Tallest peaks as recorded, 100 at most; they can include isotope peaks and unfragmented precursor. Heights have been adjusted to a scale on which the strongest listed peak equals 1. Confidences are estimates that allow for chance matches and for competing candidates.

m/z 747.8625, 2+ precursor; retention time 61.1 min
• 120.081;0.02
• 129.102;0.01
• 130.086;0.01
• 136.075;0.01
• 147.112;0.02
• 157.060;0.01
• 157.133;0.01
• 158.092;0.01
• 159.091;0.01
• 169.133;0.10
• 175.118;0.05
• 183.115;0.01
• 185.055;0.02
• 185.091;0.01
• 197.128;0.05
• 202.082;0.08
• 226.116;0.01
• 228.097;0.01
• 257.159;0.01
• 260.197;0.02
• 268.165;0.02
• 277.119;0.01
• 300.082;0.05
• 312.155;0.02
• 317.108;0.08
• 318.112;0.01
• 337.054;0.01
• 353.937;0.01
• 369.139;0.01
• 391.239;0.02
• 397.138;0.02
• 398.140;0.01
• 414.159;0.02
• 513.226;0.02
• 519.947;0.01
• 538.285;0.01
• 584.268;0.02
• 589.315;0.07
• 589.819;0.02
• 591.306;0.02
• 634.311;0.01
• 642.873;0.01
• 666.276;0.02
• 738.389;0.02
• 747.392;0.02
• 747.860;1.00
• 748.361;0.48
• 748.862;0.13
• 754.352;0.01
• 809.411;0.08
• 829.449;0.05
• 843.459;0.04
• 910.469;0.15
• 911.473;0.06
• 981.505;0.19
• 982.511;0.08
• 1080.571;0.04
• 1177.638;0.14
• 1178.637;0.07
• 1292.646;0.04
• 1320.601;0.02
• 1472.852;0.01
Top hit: SNDPVATAFAEMLK with an M+1 precursor [fairly confident, 90%]
Mods: none
Backbone bonds with an ion: 11 of 13
Species: Homo sapiens
Peak identities:
  147.112 y1+ +K
  260.197 y2+ +L
  391.239 y3+ +M
  591.306 y5+ +AE
  738.389 y6+ +F
  809.411 y7+ +A
  910.469 y8+ +T
  981.505 y9+ +A
  1080.571 y10+ +V
  1177.638 y11+ +P
  589.315 y11++
  1292.646 y12+ +D
  202.082 b2+ +SN
  317.108 b3+ +D
  414.159 b4+ +P
  513.226 b5+ +V
  584.268 b6+ +A
  129.102 y1-H2O+
  130.086 y1-NH3+
  185.055 b2-NH3+
  300.082 b3-NH3+
  397.138 b4-NH3+
  169.133 internal PV-CO
  197.128 internal PV
  268.165 internal PVA
  312.155 internal DPV
  120.081 imm F
  318.112 b3+ isotope
  589.819 y11++ isotope
  911.473 y8+ isotope
  982.511 y9+ isotope
  1178.637 y11+ isotope

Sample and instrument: The sample derives from Homo sapiens. Protein digestion was performed with trypsin. Fragmentation type: HCD.